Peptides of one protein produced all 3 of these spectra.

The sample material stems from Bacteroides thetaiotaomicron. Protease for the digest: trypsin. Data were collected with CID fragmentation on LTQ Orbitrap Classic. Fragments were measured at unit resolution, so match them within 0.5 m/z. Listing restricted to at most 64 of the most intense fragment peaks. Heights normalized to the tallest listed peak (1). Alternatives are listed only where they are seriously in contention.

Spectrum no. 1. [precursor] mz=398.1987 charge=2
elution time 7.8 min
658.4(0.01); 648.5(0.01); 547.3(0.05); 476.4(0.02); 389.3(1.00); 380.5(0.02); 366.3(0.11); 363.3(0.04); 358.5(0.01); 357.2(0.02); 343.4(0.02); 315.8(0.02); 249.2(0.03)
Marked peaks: 249.2 b2, 363.3 y3, 389.3 precursor-H2O 2+, 476.4 y4, 547.3 y5
Rank 1: M(ox)TAITDK (0.99)

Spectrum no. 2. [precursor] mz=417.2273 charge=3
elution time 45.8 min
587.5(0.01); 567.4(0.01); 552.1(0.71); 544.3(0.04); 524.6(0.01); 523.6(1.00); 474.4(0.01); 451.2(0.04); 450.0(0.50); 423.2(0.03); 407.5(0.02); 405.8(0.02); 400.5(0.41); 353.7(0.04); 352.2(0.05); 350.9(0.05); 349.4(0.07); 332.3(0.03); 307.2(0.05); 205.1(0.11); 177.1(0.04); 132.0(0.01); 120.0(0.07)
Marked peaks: 177.1 a2, 205.1 b2, 350.9 y6 2+, 352.2 b3, 353.7 b6 2+, 400.5 y7 2+, 423.2 a4, 450.0 y8 2+, 523.6 y9 2+, 544.3 y5, 552.1 y10 2+ or b10 2+
Rank 1: FGFVVRPDANK (0.99)

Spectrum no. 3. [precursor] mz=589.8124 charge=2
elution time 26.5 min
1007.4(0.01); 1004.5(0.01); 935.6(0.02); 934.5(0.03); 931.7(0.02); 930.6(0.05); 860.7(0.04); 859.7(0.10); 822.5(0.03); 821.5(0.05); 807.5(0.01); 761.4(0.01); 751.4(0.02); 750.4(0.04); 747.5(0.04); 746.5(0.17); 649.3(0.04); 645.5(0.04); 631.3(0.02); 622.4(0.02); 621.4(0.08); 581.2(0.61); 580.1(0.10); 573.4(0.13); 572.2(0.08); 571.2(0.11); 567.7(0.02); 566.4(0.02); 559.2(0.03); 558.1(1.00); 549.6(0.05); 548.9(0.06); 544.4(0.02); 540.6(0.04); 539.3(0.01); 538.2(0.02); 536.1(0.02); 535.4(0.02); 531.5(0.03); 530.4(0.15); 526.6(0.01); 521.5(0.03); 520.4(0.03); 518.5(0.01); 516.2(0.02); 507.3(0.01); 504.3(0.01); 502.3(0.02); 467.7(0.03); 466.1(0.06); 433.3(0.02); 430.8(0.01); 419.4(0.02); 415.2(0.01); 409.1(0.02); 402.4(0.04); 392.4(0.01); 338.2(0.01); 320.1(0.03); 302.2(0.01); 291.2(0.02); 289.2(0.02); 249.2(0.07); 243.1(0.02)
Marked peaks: 249.2 b2, 320.1 b3, 402.4 y3, 433.3 b4, 530.4 y4, 531.5 y4 13C, 581.2 precursor-H2O 2+, 621.4 a6, 645.5 y5, 649.3 b6, 746.5 y6, 747.5 y6 13C, 859.7 y7, 860.7 y7 13C, 930.6 y8, 931.7 y8 13C
Rank 1: M(ox)TAITDKLNR (0.99)

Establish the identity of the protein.
Large ribosomal subunit protein uL23 (rplW, A0A0P0EPQ5).

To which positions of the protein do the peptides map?
MTAITDK (13-19), MTAITDKLNR (13-22), FGFVVRPDANK (23-33).

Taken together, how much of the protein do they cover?
In residues: 21 of 96, or 22%.